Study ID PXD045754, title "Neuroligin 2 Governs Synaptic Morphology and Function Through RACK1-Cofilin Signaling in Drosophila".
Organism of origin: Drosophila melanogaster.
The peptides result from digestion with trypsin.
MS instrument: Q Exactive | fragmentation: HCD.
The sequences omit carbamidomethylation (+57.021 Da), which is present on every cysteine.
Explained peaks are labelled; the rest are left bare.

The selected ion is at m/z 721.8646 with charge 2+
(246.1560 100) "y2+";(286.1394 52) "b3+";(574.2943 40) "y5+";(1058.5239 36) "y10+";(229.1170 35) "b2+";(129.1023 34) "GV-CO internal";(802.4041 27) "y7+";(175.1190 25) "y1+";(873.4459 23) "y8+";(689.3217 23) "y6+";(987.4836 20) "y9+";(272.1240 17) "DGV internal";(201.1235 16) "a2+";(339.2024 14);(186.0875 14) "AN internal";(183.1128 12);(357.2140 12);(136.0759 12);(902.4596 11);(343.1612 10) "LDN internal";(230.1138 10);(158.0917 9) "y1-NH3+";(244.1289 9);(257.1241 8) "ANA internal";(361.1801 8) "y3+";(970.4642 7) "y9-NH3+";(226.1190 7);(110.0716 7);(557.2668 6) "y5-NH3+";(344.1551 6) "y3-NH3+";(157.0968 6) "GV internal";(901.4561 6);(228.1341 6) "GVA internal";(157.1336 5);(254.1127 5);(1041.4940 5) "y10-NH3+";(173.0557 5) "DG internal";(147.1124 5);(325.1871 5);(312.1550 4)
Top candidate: LDGVANALDNVDAR
Probability: 99%
Could also be: nothing close
Modifications: none; Molecular formula: C59H99N19O23; Calculated monoisotopic mass: 1441.7161 Da; Intensity explained: 81%; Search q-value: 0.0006; Taxon: Drosophila melanogaster; Neutral mass: 1441.715 Da